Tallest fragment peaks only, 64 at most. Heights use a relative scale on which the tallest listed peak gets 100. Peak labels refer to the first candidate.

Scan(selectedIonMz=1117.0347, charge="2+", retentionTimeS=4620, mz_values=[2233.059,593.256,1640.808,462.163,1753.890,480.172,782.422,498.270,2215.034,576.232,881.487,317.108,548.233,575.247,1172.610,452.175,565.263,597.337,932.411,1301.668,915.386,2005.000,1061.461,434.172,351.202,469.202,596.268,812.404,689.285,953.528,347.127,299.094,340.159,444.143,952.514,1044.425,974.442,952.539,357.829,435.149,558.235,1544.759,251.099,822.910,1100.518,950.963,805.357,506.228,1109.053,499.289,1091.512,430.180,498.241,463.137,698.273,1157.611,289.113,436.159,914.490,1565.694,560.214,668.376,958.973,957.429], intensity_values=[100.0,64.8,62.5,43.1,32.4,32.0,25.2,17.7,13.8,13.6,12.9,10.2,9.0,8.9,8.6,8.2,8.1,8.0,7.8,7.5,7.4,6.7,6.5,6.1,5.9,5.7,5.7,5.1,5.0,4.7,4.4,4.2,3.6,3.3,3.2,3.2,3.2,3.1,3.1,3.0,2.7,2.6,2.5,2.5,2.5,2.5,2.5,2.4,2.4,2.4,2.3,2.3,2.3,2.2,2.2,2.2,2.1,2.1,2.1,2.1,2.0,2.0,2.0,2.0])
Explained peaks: 2233.06 p, 593.26 b5, 1640.81 y15, 462.16 b4-H2O, 1753.89 y16, 480.17 b4, 782.42 y7, 498.27 y4, 576.23 b5-NH3, 881.49 y8, 317.11 b3, 575.25 b5-H2O, 1172.61 y11, 452.18 a4, 565.26 a5, 597.34 y5, 932.41 b8, 915.39 b8-NH3, 1061.46 b9, 351.20 y3, 469.20 internal PNQE, 689.29 internal PNQEGY, 299.09 b3-H2O, 340.16 internal PNQ, 952.51 y9, 1044.43 b9-NH3, 289.11 a3, 1565.69 b14, 668.38 y6, 958.97 y17^2
Suggested sequence: DNSYLPNQEGYAVNAVFGFK
Match probability: 99%
PTMs: none
Molecular formula: C102H145N25O32
Calculated mass: 2232.0487 Da
Precursor mass error: +2.7 ppm
Bonds covered: 12 of 19
Protein match: SusC-like TonB-dependent receptor (Fjoh_4671, A5FAV4)
Protein positions: 857-876
Organism: Flavobacterium johnsoniae

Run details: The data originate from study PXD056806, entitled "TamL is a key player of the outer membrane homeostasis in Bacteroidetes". Material from Flavobacterium johnsoniae was analysed. Recorded for this sample: medium: CYE medium. Digestion enzyme: trypsin. Mass spectrometer: timsTOF Pro.